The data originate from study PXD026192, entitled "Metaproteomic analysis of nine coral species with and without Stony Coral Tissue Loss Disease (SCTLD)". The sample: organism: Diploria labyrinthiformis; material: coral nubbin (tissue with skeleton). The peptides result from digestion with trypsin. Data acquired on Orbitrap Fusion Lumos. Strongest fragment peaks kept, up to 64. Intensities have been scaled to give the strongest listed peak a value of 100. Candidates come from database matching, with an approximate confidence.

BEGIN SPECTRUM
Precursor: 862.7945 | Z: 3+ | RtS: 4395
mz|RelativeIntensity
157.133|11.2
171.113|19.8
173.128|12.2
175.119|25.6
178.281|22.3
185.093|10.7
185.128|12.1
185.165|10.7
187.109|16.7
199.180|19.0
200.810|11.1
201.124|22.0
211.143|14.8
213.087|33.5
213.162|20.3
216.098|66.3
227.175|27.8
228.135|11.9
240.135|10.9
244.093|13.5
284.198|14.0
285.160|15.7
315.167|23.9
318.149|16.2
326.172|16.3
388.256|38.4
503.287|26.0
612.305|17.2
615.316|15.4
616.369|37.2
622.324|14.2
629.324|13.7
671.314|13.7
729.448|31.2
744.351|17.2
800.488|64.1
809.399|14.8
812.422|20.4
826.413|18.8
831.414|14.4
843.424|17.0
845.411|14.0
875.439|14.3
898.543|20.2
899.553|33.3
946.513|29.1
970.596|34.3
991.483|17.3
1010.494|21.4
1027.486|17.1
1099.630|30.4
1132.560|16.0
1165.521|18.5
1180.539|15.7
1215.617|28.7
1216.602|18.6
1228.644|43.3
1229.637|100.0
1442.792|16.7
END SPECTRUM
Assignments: 216.098 b2, 228.135 internal-VAG, 244.093 internal-DGA, 284.198 internal-VAI, 315.167 b3, 388.256 y4, 503.287 y5, 612.305 b6-NH3, 616.369 y6, 629.324 b6, 729.448 y7, 744.351 b7, 800.488 y8, 843.424 b8, 899.553 y9, 970.596 y10, 1027.486 b10-H2O, 1099.630 y11, 1215.617 b12, 1442.792 y15
Proposed peptide: TNVSNIDVTTVAGSQEAVAIIDGALK, firm, 99%
Monoisotopic mass: 2585.3548 Da | Precursor error: +2.6 ppm | Explained intensity: 41% | Order not shown by the fragments: T1-N2, S4-I6, T9-V11, G13-Q15, G23-K26